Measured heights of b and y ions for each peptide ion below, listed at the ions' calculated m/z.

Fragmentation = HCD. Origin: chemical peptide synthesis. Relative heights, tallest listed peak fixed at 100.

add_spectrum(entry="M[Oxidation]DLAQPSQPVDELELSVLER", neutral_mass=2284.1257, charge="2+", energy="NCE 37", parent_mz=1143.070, m_z=[175.119, 263.070, 304.162, 376.154, 417.246, 447.191, 516.314, 575.249, 603.346, 699.877, 716.430, 845.473, 958.557, 1087.599, 1202.626, 1301.695, 1398.747, 1526.806, 1613.838, 1710.891, 1838.949, 1909.987], h=[20, 73, 5, 100, 9, 24, 6, 5, 17, 1, 23, 10, 15, 37, 15, 5, 57, 1, 8, 52, 1, 2], ion=["y1", "b2", "y2", "b3", "y3", "b4", "y4", "b5", "y5", "y12++", "y6", "y7", "y8", "y9", "y10", "y11", "y12", "y13", "y14", "y15", "y16", "y17"])

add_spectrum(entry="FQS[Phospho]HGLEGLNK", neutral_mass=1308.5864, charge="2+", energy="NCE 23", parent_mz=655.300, m_z=[147.113, 261.156, 276.134, 431.261, 443.133, 517.737, 560.304, 580.192, 582.248, 730.409, 750.297, 867.468, 879.340, 1034.467, 1049.445, 1163.488], h=[42, 77, 62, 100, 35, 69, 59, 22, 30, 82, 35, 37, 87, 94, 71, 39], ion=["y1", "y2", "b2", "y4", "b3", "y9++", "y5", "b4", "b10++", "y7", "b6", "y8", "b7", "y9", "b9", "b10"])

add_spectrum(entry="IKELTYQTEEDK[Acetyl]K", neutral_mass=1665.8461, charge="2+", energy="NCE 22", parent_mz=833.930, m_z=[147.113, 242.186, 317.218, 371.229, 484.313, 561.288, 585.361, 690.330, 748.424, 760.878, 777.388, 791.378, 876.483, 919.437, 977.530, 1082.500, 1106.573, 1183.548, 1235.615, 1296.632, 1350.642, 1425.674, 1520.748], h=[20, 46, 100, 30, 22, 20, 26, 10, 33, 8, 40, 39, 28, 37, 9, 72, 9, 74, 10, 42, 88, 89, 21], ion=["y1", "b2", "y2", "b3", "b4", "y4", "b5", "y5", "b6", "b12++", "y12++", "y6", "b7", "y7", "b8", "y8", "b9", "y9", "b10", "y10", "b11", "y11", "b12"])

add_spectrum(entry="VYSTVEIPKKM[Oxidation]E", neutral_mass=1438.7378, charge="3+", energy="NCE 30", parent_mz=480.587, m_z=[148.060, 263.139, 295.096, 324.673, 350.171, 381.215, 423.191, 445.736, 451.219, 495.270, 545.794, 551.286, 589.310, 646.850, 648.339, 670.842, 761.423, 890.465, 989.534, 1090.581], h=[9, 22, 7, 7, 2, 4, 10, 5, 1, 23, 19, 4, 100, 1, 98, 38, 21, 25, 10, 2], ion=["y1", "b2", "y2", "y5++", "b3", "y6++", "y3", "y7++", "b4", "y8++", "y9++", "y4", "y10++", "b11++", "y5", "y11++", "y6", "y7", "y8", "y9"])

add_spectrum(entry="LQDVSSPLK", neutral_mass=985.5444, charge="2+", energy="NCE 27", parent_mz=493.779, m_z=[147.113, 242.150, 357.177, 357.250, 437.237, 444.282, 456.245, 531.314, 630.382, 745.409, 873.468], h=[3, 29, 9, 9, 7, 5, 1, 16, 12, 100, 13], ion=["y1", "b2", "b3", "y3", "y8++", "y4", "b4", "y5", "y6", "y7", "y8"])

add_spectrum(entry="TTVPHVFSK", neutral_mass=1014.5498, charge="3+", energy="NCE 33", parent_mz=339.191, m_z=[147.113, 203.103, 234.145, 309.174, 357.700, 381.213, 480.282, 617.341, 714.393], h=[43, 16, 81, 79, 100, 81, 84, 72, 66], ion=["y1", "b2", "y2", "y5++", "y6++", "y3", "y4", "y5", "y6"])

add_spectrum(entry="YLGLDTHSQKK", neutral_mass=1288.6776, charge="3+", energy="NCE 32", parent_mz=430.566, m_z=[147.113, 275.208, 277.155, 314.182, 334.176, 364.706, 403.266, 422.220, 478.762, 490.298, 507.272, 563.814, 627.357, 728.405, 843.432, 1013.537], h=[25, 12, 12, 10, 2, 27, 5, 25, 12, 30, 100, 25, 20, 20, 32, 5], ion=["y1", "y2", "b2", "y5++", "b3", "y6++", "y3", "y7++", "y8++", "y4", "y9++", "y10++", "y5", "y6", "y7", "y9"])

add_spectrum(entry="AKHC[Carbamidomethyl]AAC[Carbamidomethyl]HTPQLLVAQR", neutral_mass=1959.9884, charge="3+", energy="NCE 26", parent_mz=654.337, m_z=[200.139, 462.785, 468.700, 473.283, 513.309, 519.224, 586.367, 631.779, 699.451, 812.906, 881.435, 924.562, 1037.440], h=[22, 78, 11, 22, 11, 89, 22, 11, 22, 33, 44, 100, 33], ion=["b2", "y8++", "b8++", "y4", "y9++", "b9++", "y5", "b11++", "y6", "y14++", "y15++", "y8", "b9"])

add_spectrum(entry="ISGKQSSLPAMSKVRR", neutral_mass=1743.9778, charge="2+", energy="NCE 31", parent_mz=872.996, m_z=[175.119, 386.240, 514.298, 529.319, 601.330, 645.415, 680.380, 688.362, 744.427, 772.938, 801.446, 816.454, 847.493, 944.546, 1231.694, 1570.873], h=[100, 19, 33, 7, 19, 9, 15, 18, 21, 24, 35, 17, 14, 44, 12, 16], ion=["y1", "b4", "b5", "y9++", "b6", "y5", "y12++", "b7", "y13++", "y14++", "b8", "y15++", "y7", "y8", "y11", "b15"])

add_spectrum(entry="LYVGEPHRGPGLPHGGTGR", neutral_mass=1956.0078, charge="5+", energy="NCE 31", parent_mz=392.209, m_z=[175.119, 232.140, 277.155, 292.649, 333.188, 341.175, 387.879, 390.210, 433.566, 447.231, 465.917, 474.754, 503.265, 508.931, 527.938, 560.961, 581.315, 582.301, 584.290, 649.845, 681.343, 698.371, 791.403, 851.448, 1005.522], h=[4, 1, 7, 36, 4, 48, 4, 14, 13, 100, 95, 3, 9, 3, 48, 11, 8, 2, 40, 10, 37, 48, 6, 1, 3], ion=["y1", "y2", "b2", "y6++", "y3", "y7++", "y12+++", "y4", "y13+++", "y5", "y14+++", "y10++", "y11++", "y15+++", "y16+++", "y17+++", "y12++", "b11++", "y6", "y13++", "y7", "y14++", "y16++", "y9", "y11"])

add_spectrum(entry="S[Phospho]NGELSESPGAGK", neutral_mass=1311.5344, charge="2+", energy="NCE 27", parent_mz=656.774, m_z=[147.113, 204.134, 275.171, 282.049, 332.193, 339.070, 423.222, 429.246, 468.113, 516.278, 645.320, 732.352, 845.436, 974.479, 1031.500], h=[3, 14, 5, 7, 4, 4, 3, 54, 11, 40, 28, 100, 80, 40, 16], ion=["y1", "y2", "y3", "b2", "y4", "b3", "y9++", "y5", "b4", "y6", "y7", "y8", "y9", "y10", "y11"])

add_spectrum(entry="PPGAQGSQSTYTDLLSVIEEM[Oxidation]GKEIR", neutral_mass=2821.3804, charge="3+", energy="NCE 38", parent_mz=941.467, m_z=[175.119, 252.134, 288.203, 323.171, 375.202, 417.246, 451.230, 508.251, 545.341, 560.787, 595.283, 602.362, 723.342, 749.397, 810.374, 878.440, 911.422, 956.490, 1007.483, 1074.485, 1120.567, 1175.533, 1219.635, 1290.560, 1306.667, 1403.644, 1419.751], h=[49, 6, 63, 19, 5, 11, 30, 14, 6, 6, 27, 35, 43, 14, 40, 14, 71, 5, 27, 17, 21, 5, 11, 100, 17, 8, 6], ion=["y1", "b3", "y2", "b4", "y6++", "y3", "b5", "b6", "y4", "y9++", "b7", "y5", "b8", "y6", "b9", "y7", "b10", "y16++", "y8", "b11", "y9", "b12", "y10", "b13", "y11", "b14", "y12"])

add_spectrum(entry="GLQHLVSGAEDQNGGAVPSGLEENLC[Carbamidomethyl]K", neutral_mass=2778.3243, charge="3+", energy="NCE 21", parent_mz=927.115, m_z=[147.113, 307.143, 534.270, 549.314, 573.777, 618.304, 623.311, 648.383, 663.313, 675.326, 703.837, 715.851, 732.347, 735.415, 767.866, 772.872, 792.356, 817.400, 863.473, 905.440, 909.442, 962.461, 992.516, 994.495, 1049.493, 1066.482, 1107.543, 1146.546, 1235.601, 1245.614, 1316.651, 1349.644, 1373.673, 1430.694, 1534.724, 1633.793], h=[1, 3, 2, 2, 60, 2, 11, 8, 3, 4, 6, 2, 10, 2, 47, 1, 4, 59, 3, 2, 2, 3, 3, 2, 3, 1, 2, 100, 3, 8, 2, 2, 2, 2, 3, 9], ion=["y1", "y2", "y4", "b5", "y10++", "b12++", "y11++", "b6", "y5", "b13++", "b14++", "y14++", "b15++", "b7", "b16++", "y15++", "y6", "b17++", "b9", "y7", "b19++", "y8", "b10", "b21++", "y9", "y21++", "b11", "y10", "b12", "y11", "y12", "b13", "y13", "y14", "b16", "b17"])

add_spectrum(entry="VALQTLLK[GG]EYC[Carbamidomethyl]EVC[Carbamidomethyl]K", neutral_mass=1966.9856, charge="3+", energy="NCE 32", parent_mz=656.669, m_z=[136.075, 147.113, 171.113, 284.197, 307.143, 406.212, 412.255, 429.678, 513.303, 535.254, 615.268, 626.387, 671.810, 695.285, 728.352, 739.471, 778.876, 842.905, 858.348, 899.447, 934.966, 987.391, 1229.529, 1342.613, 1455.697, 1556.745], h=[18, 22, 87, 15, 74, 23, 7, 5, 4, 33, 37, 8, 32, 69, 14, 6, 28, 17, 70, 12, 10, 100, 59, 31, 11, 7], ion=["immonium Y", "y1", "b2", "b3", "y2", "y3", "b4", "y6++", "b5", "y4", "y8++", "b6", "y9++", "y5", "y10++", "b7", "y11++", "y12++", "y6", "y13++", "y14++", "y7", "y8", "y9", "y10", "y11"])